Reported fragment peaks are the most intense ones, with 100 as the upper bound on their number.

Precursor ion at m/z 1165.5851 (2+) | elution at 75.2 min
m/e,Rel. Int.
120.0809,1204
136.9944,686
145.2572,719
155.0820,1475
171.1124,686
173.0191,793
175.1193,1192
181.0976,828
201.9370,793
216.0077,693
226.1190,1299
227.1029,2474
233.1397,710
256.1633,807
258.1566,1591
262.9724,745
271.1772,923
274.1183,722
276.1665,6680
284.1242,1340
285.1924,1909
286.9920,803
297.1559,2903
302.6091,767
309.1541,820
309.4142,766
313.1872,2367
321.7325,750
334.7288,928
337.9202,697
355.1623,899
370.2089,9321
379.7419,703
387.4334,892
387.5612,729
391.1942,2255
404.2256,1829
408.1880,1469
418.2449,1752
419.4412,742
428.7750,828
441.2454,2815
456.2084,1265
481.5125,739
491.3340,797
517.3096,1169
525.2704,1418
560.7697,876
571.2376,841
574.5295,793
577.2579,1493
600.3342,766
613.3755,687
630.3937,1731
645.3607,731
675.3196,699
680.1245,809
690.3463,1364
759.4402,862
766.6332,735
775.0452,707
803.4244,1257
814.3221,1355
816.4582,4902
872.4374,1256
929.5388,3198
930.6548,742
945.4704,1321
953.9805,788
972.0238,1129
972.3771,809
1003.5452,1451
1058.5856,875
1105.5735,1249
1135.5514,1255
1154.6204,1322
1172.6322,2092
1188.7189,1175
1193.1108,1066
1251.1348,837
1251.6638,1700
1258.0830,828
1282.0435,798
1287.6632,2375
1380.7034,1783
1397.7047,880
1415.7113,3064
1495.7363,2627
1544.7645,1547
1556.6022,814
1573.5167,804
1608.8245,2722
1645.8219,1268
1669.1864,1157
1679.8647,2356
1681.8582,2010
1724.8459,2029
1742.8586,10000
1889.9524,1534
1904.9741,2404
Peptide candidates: {"(carb)-VGIGAFPTEQDNEIGELLQTR": 0.99}
PTMs: carbamylation on the N-terminus
Molecular formula: C100H160N28O36
Calculated monoisotopic mass: 2329.1550 Da
Mass error: +0.3 ppm
From protein: Adenylosuccinate synthetase isozyme 2 (ADSS2, P30520)
Residues: 304-324
Measured neutral mass: 2329.156 Da
Stretches of unproven order: V1-I3
Fragment annotation: 120.08 = imm F; 171.11 = int GI; 175.12 = y1; 258.16 = y2-H2O; 276.17 = y2; 285.19 = a3; 313.19 = b3; 370.21 = b4; 404.23 = y3; 441.25 = b5; 456.21 = int PTEQ; 517.31 = y4; 571.24 = int PTEQD; 630.39 = y5; 759.44 = y6; 816.46 = y7; 929.54 = y8; 945.47 = y16(2+); 1058.59 = y9; 1154.62 = y10-H2O; 1172.63 = y10; 1287.66 = y11; 1397.70 = y12-H2O; 1415.71 = y12; 1544.76 = y13; 1645.82 = y14; 1724.85 = y15-H2O; 1742.86 = y15

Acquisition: This one is from Homo sapiens. The protein sample was treated with trypsin for digestion. Acquired with HCD fragmentation.